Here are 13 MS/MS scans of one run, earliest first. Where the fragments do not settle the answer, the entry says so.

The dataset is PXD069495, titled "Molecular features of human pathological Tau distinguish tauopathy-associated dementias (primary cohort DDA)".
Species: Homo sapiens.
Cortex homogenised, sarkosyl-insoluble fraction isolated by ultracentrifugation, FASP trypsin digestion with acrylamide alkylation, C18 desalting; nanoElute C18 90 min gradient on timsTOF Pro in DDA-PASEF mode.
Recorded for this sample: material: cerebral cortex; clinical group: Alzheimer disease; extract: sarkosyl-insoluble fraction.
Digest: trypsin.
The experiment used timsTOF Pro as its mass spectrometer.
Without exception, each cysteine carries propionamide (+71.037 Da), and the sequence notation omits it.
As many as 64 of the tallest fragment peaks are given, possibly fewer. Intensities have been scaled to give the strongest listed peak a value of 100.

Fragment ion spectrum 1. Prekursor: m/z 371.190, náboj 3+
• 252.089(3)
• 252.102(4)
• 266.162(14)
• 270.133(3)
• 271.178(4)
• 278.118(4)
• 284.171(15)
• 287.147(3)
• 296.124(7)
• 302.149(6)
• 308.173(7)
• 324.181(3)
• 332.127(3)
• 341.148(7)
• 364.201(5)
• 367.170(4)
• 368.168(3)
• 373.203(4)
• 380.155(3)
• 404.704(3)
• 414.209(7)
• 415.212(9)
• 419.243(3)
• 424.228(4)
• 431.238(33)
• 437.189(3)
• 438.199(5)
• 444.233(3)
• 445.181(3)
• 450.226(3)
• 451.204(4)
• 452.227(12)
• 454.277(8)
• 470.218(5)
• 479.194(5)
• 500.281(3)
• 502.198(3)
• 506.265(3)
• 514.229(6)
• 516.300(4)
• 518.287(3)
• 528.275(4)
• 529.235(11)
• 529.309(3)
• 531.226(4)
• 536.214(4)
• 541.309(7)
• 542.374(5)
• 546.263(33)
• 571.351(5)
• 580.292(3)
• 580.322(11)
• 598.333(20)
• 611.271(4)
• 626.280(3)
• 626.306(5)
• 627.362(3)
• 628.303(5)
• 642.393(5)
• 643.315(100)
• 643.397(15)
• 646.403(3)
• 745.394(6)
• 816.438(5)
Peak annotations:
mz,ion
284.171,y2 +HK
454.277,y4 +GI
541.309,y5 +S
598.333,y6 +G
745.394,y7 +F
373.203,y7(2+)
816.438,y8 +A
296.124,b3 +DPT(-18.01)
514.229,b5 +AF
266.162,y2-18
580.322,y6-18
364.201,y7-18(2+)
Peptide call: DPT(-18.01)AFGSGIHK (tentative); or D(-18.01)PTAFGSGIHK (speculative)
The doubt is over which residue is modified.
Protein: Hyaluronan and proteoglycan link protein 1 (HAPLN1, P10915)

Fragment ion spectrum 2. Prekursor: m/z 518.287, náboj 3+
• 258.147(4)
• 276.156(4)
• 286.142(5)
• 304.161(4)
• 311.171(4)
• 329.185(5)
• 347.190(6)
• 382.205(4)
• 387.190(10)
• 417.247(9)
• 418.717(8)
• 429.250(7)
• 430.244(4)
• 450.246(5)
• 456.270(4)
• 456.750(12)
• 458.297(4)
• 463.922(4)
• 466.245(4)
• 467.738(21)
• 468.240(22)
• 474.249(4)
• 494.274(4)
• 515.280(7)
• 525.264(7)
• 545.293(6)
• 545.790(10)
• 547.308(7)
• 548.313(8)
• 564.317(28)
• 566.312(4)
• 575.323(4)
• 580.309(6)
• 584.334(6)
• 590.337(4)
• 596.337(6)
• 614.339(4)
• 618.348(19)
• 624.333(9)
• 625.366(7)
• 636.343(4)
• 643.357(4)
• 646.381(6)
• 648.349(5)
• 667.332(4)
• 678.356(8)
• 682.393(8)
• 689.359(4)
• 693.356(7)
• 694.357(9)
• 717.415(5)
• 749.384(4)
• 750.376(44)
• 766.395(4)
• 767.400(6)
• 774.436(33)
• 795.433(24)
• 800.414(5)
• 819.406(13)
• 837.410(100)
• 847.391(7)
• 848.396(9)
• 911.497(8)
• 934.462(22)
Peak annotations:
mz,ion
276.156,y2 +EK
347.190,y3 +A
547.308,y5 +TV
618.348,y6 +A
717.415,y7 +V
774.436,y8 +G
911.497,y9 +H
648.349,y13(2+)
258.147,b2 +(+27.99)-TK
387.190,b3 +E
418.717,b8(2+)
329.185,y3-18
575.323,y12-17(2+)
525.264,b5-18
624.333,b6-18
819.406,b8-17
545.293,b11-18(2+)
286.142,internal-EGV
Peptide call: (+27.99)-TKEGVVHGVATVAEK (tentative); or T(+27.99)KEGVVHGVATVAEK (speculative); or TK(+27.99)EGVVHGVATVAEK (speculative)
The doubt is over which residue is modified.
Protein: Alpha-synuclein (SNCA, P37840)

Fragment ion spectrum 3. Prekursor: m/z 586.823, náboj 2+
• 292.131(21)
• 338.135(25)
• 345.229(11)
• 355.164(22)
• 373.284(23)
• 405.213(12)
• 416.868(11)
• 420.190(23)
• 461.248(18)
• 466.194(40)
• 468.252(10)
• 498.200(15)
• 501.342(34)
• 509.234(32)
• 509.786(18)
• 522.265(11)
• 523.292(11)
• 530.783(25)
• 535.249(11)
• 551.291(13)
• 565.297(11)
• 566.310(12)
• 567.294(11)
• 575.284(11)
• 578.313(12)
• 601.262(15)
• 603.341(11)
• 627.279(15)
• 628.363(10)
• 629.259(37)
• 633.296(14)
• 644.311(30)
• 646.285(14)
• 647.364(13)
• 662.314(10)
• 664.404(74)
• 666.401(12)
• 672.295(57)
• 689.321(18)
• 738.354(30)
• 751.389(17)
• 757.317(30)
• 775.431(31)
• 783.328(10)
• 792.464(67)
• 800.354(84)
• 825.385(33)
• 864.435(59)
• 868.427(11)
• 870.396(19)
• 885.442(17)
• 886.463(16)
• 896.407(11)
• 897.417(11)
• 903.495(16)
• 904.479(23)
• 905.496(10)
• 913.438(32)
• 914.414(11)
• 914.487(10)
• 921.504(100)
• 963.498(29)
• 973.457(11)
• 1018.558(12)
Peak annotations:
mz,ion
373.284,y3 +ILK
501.342,y4 +Q
664.404,y5 +Y
792.464,y6 +Q
921.504,y7 +E
461.248,y7(2+)
1018.558,y8 +P
509.786,y8(2+)
551.291,y9(2+) +T(-18.01)
509.234,b5
672.295,b6 +Y
800.354,b7 +Q
913.438,b8 +I
647.364,y5-17
775.431,y6-17
903.495,y7-18
904.479,y7-17
783.328,b7-17
896.407,b8-17
885.442,a8
578.313,precursor-17(2+)
292.131,internal-QY
405.213,internal-YQI
420.190,internal-QYQ
646.285,internal-PEQYQ
897.417,b8-17 13C
Peptide call: AT(-18.01)PEQYQILK (good)
Mods: dehydration on T2
Explained intensity: 53%
Bond coverage: 8 of 9
Protein: Farnesyl pyrophosphate synthase (FDPS, P14324)
Order not fixed by the main ion series: L9-K10

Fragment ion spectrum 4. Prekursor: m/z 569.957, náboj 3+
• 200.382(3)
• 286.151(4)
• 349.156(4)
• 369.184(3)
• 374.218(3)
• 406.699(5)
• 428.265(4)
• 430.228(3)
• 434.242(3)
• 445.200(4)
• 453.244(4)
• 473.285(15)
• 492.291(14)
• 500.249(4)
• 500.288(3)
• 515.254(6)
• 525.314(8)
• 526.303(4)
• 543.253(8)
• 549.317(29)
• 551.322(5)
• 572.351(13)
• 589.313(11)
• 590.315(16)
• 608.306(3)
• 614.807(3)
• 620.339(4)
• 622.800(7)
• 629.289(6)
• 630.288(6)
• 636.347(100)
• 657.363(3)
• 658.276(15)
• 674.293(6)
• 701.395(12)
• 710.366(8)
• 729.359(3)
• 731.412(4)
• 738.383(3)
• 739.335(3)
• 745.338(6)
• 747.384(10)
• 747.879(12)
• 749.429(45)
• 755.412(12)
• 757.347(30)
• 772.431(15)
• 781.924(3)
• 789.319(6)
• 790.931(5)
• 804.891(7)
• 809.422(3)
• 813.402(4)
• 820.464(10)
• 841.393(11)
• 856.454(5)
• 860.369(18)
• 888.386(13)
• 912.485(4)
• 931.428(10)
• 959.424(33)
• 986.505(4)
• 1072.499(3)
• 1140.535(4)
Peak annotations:
mz,ion
492.291,y4
549.317,y5 +G
636.347,y6 +S
749.429,y7 +I
820.464,y8 +A
747.384,y13(2+)
804.891,y14(2+) +D
500.249,b4
629.289,b5 +E
757.347,b6 +Q
888.386,b7 +M
959.424,b8 +A
1072.499,b9 +I
731.412,y7-18
738.383,y13-18(2+)
739.335,b6-18
931.428,a8
286.151,internal-ER
543.253,internal-EREQ
747.879,y13(2+) 13C
Peptide call: VDEREQMAISGGFIR (firm)
Mods: none
Explained intensity: 55%
Bond coverage: 10 of 14
Protein: Synaptosomal-associated protein 25 (SNAP25, P60880)
Termini: one end was not made by the enzyme
Order not fixed by the main ion series: E3-R4, G12-R15

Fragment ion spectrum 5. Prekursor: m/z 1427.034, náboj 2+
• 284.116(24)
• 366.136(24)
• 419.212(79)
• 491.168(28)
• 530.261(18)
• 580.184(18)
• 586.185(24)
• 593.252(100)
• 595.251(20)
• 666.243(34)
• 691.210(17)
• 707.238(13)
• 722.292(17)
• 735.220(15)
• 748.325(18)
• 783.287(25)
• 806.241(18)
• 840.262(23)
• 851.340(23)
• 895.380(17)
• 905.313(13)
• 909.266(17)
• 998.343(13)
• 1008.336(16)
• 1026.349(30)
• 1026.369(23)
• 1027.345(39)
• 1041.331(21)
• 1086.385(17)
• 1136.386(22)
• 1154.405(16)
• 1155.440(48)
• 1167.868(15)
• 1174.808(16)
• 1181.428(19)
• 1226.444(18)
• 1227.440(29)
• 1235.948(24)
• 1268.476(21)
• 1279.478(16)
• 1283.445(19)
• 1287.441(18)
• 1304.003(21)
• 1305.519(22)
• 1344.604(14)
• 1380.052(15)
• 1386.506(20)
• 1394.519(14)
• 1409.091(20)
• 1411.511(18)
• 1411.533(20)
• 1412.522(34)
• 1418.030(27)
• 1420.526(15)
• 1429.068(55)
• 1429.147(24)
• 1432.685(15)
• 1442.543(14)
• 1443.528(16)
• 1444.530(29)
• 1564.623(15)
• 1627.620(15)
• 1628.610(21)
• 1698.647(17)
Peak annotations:
mz,ion
419.212,y3 +PM(+15.99)R
593.252,y4 +C
722.292,y5 +E
851.340,y6 +E
1283.445,y9 +EEC
1627.620,y12 +WGT
840.262,b6
1026.349,b8 +SV
1154.405,b10 +GA
1411.533,b12 +AW
1698.647,b15 +GTE
909.266,b7-18
1008.336,b8-18
1136.386,b10-18
1418.030,precursor-17(2+)
1027.345,b8 13C
1628.610,y12 13C
Peptide call: MDACCCSVGAAWGTEECEECPM(+15.99)R selected as M+1 (fair); or MDACCCSVGAAWGTEECEECP(+15.99)MR selected as M+1 (speculative)
The doubt is over which residue is modified.
Protein: Fibrillin-1 (FBN1, P35555)

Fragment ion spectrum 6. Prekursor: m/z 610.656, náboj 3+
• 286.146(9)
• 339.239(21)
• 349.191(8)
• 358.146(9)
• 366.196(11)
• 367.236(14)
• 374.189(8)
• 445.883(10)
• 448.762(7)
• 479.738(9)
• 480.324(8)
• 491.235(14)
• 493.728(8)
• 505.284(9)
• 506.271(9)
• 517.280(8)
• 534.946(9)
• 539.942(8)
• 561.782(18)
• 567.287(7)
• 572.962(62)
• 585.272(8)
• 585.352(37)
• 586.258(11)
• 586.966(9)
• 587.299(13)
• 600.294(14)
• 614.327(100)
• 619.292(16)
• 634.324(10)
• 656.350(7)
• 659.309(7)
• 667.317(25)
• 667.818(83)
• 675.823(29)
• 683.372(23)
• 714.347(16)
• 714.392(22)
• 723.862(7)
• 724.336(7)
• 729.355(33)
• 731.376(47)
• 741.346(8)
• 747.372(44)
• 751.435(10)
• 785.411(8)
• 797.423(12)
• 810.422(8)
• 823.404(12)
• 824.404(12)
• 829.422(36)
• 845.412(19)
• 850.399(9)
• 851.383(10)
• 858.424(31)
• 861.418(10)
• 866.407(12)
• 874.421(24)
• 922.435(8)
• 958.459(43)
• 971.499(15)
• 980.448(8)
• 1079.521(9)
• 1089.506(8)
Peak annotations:
mz,ion
517.280,y5
614.327,y6 +P
729.355,y7 +D
866.407,y8 +H
980.448,y9 +N
1079.521,y10 +V
675.823,y13(2+) +GDV
539.942,y16(3+) +T(-18.01)AI
572.962,y17(3+) +V
367.236,b4
480.324,b5 +I
751.435,b8 +GDV
667.317,y13-17(2+)
723.862,y14-17(2+)
339.239,a4
Peptide call: LVT(-18.01)AIGDVVNHDPAVGDR (speculative)

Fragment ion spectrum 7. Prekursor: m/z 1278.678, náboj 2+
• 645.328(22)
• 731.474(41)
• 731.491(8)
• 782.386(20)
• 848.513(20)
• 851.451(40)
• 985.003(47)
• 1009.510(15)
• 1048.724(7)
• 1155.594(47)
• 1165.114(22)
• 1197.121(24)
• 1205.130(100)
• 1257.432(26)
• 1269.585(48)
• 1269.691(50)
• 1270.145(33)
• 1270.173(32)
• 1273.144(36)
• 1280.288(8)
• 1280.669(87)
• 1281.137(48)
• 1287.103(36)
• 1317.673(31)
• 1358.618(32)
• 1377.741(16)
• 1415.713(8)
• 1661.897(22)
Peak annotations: none
Peptide call: unassigned

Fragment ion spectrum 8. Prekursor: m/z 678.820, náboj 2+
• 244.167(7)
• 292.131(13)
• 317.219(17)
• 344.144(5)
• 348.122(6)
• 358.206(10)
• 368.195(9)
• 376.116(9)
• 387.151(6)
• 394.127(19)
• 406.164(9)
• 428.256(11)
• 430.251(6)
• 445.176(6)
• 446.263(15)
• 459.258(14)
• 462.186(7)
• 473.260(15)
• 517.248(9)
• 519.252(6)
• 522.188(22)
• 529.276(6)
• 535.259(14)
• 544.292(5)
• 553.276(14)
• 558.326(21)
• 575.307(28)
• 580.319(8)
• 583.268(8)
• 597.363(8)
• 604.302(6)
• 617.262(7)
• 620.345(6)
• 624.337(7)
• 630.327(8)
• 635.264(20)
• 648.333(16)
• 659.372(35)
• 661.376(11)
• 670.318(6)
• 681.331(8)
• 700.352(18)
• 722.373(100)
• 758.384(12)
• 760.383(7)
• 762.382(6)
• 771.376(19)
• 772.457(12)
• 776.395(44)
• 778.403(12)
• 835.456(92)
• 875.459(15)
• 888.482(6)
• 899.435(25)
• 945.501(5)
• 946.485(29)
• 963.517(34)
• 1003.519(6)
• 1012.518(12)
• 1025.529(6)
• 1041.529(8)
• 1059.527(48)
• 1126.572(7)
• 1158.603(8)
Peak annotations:
mz,ion
317.219,y3 +LGK
446.263,y4 +E
575.307,y5 +E
722.373,y6 +F
835.456,y7 +L
963.517,y8 +Q
1126.572,y9 +Y
394.127,b3 +DDY
522.188,b4 +Q
635.264,b5 +L
428.256,y4-18
945.501,y8-18
946.485,y8-17
473.260,y8-18(2+)
376.116,b3-18
617.262,b5-18
670.318,precursor-17(2+)
292.131,internal-YQ
406.164,internal-FEE
Peptide call: DDYQLFEELGK (firm)
Mods: none
Explained intensity: 46%
Bond coverage: 7 of 10
Protein: Calcium/calmodulin-dependent protein kinase type II subunit gamma (CAMK2G, Q13555)
Termini: one end was not made by the enzyme
Order not fixed by the main ion series: L9-K11

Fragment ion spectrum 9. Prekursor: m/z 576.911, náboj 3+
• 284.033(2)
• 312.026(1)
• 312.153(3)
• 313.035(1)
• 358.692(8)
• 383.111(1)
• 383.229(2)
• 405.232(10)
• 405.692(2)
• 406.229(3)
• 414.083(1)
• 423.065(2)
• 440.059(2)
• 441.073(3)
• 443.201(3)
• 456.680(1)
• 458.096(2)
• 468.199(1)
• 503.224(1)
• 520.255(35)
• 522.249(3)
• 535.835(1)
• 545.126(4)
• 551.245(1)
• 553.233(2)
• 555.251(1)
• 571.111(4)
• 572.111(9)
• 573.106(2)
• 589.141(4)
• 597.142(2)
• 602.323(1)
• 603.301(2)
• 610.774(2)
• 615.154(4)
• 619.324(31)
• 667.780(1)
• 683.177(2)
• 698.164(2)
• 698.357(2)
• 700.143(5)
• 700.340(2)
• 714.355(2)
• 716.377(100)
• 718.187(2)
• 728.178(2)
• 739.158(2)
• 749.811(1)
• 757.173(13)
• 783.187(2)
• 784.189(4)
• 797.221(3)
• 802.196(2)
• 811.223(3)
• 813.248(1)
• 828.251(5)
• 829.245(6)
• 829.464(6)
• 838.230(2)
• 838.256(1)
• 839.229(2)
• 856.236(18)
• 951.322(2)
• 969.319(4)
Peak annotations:
mz,ion
405.232,y3 +VMR
520.255,y4 +D
619.324,y5 +V
716.377,y6 +P
358.692,y6(2+)
829.464,y7 +I
440.059,b4
571.111,b5 +M
700.143,b6 +E
503.224,y4-17
698.357,y6-18
406.229,y7-18(2+)
783.187,b7-18
312.153,internal-PVD
Peptide call: GAEEMETVIPVDVMR and an iron(III) ion in place of three protons (+52.911 Da), position not fixed by the fragments (good)
Protein: Parkinson disease protein 7 (PARK7, Q99497)

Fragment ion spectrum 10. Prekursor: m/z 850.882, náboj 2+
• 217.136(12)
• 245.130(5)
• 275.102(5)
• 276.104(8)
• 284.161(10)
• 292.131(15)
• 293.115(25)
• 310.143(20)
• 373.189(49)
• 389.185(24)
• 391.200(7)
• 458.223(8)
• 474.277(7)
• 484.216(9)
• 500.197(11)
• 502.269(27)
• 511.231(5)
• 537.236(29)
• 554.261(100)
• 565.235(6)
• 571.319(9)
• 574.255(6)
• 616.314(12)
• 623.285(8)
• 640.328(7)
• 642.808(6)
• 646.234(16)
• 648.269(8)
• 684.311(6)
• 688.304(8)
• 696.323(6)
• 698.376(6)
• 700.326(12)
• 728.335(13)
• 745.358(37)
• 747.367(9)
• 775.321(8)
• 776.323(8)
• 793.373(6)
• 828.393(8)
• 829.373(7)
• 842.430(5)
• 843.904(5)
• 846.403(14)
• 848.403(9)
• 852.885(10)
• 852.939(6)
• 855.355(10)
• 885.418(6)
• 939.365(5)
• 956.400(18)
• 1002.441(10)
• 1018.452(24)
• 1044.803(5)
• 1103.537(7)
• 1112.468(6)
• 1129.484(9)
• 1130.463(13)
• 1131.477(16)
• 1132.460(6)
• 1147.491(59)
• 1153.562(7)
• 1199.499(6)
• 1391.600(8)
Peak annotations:
mz,ion
310.143,y2 +QY
554.261,y4 +PF
855.355,y7 +GDE
956.400,y8 +T
1199.499,y10 +NE
276.104,b2 +TC
389.185,b3 +L
502.269,b4 +L
616.314,b5 +N
745.358,b6 +E
846.403,b7 +T
1018.452,b9 +GD
1147.491,b10 +E
1391.600,b12 +PF
292.131,y2-18
293.115,y2-17
537.236,y4-17
939.365,y8-17
728.335,b6-17
828.393,b7-18
829.373,b7-17
885.418,b8-18
1129.484,b10-18
1130.463,b10-17
474.277,a4
217.136,internal-PF-28
245.130,internal-PF
373.189,internal-PFQ
458.223,internal-LNET
Peptide call: TCLLNETGDEPFQY (firm)
Mods: only the fixed ones
Explained intensity: 68%
Bond coverage: 9 of 13
Protein: Glutamine synthetase (GLUL, P15104)
Termini: one end was not made by the enzyme
Order not fixed by the main ion series: T1-C2, G8-D9, P11-F12, Q13-Y14

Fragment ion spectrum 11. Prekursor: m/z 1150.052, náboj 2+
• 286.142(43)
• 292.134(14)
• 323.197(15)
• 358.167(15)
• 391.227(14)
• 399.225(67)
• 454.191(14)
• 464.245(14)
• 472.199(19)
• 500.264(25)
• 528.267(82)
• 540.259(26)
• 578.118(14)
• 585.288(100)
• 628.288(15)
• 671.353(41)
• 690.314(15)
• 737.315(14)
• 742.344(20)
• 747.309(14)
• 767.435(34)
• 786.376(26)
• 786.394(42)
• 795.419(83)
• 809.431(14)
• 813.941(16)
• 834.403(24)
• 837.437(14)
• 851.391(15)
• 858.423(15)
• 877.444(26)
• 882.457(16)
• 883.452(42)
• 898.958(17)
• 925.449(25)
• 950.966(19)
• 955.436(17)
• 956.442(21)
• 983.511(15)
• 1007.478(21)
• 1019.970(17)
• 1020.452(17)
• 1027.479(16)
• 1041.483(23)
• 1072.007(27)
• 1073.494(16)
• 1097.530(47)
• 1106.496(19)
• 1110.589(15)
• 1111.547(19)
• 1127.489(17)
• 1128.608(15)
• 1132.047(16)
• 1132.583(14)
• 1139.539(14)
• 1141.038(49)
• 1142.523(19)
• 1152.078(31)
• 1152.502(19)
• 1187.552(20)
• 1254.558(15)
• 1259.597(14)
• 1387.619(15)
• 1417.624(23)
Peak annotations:
mz,ion
671.353,y6
786.376,y7 +D
1187.552,y10 +TNW
1417.624,y12 +TE
1007.478,y18(2+)
1072.007,y19(2+) +E
286.142,b3 +GVE
399.225,b4 +I
528.267,b5 +E
585.288,b6 +G
795.419,b8 +PL
882.457,b9 +S
983.511,b10 +T
1097.530,b20(2+)
540.259,y5-18
767.435,a8
1141.038,precursor-18(2+)
Peptide call: GVEIEGPLSTETNWDIAHMIS (firm)
Mods: none
Explained intensity: 46%
Bond coverage: 12 of 20
Protein: Proteasome subunit beta type-4 (PSMB4, P28070)
Termini: one end was not made by the enzyme
Order not fixed by the main ion series: G1-V2, P7-L8, T12-W14, I16-I20

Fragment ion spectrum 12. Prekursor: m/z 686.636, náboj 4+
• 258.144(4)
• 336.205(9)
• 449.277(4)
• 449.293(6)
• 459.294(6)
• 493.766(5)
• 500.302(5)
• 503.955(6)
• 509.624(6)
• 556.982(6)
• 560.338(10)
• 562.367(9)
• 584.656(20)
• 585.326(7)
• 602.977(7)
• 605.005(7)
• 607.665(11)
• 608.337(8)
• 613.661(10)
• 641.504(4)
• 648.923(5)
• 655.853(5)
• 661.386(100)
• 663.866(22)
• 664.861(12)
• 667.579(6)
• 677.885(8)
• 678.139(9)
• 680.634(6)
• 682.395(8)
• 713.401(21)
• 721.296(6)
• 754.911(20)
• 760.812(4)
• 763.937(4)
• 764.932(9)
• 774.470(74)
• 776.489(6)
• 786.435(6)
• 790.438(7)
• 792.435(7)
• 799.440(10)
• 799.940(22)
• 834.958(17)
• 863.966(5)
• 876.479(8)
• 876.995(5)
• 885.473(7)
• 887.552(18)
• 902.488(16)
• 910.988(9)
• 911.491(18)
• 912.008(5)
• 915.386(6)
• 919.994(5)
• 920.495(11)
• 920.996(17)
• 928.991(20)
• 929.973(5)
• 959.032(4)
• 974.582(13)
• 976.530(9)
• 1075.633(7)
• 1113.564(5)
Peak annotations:
mz,ion
459.294,y4
560.338,y5 +T
661.386,y6 +T
774.470,y7 +I
887.552,y8 +L
974.582,y9 +S
1075.633,y10 +T
336.205,b3 +VVH
449.293,b4 +L
562.367,b5 +L
792.435,b7 +N(+0.98)D
920.495,b8 +Q
663.866,b12(2+)
713.401,b13(2+) +V
509.624,b14(3+) +T
799.440,b15(2+) +A
834.958,b16(2+) +A
556.982,b16(3+)
885.473,b17(2+) +T
928.991,b18(2+) +S
258.144,y2-17
902.488,b8-18
754.911,b14-18(2+)
790.438,b15-18(2+)
876.479,b17-18(2+)
919.994,b18-18(2+)
976.530,b19-18(2+)
682.395,precursor-17(4+)
Peptide call: VVHLLN(+0.98)DQHLGVVTAATSLITTLAQK (fair); or VVHLLNDQ(+0.98)HLGVVTAATSLITTLAQK (speculative)
The doubt is over which residue is modified.
Protein: AP-2 complex subunit alpha-2 (AP2A2, O94973)

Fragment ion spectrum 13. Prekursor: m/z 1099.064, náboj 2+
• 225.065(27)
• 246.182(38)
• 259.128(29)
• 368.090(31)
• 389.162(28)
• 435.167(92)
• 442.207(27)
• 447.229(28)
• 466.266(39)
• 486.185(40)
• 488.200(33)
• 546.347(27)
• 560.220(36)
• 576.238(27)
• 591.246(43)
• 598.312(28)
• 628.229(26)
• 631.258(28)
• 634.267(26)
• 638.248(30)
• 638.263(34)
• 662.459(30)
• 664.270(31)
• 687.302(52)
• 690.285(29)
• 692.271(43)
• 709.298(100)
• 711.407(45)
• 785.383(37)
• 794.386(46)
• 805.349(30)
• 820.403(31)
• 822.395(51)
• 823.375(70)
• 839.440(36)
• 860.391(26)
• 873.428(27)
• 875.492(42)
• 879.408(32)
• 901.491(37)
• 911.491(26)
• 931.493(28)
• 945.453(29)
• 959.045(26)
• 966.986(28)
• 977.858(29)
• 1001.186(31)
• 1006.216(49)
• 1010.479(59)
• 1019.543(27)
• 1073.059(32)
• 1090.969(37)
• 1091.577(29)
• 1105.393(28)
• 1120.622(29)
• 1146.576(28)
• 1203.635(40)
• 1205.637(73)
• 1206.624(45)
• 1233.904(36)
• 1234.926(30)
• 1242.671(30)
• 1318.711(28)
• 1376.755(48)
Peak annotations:
mz,ion
1019.543,y9
1205.637,y11 +SV
1318.711,y12 +L
638.263,b5
709.298,b6 +A
879.408,b8 +IG
931.493,y8-17
692.271,b6-17
805.349,b7-17
Peptide call: GYTNW(+15.99)AIGLSVADLIESMLK (speculative)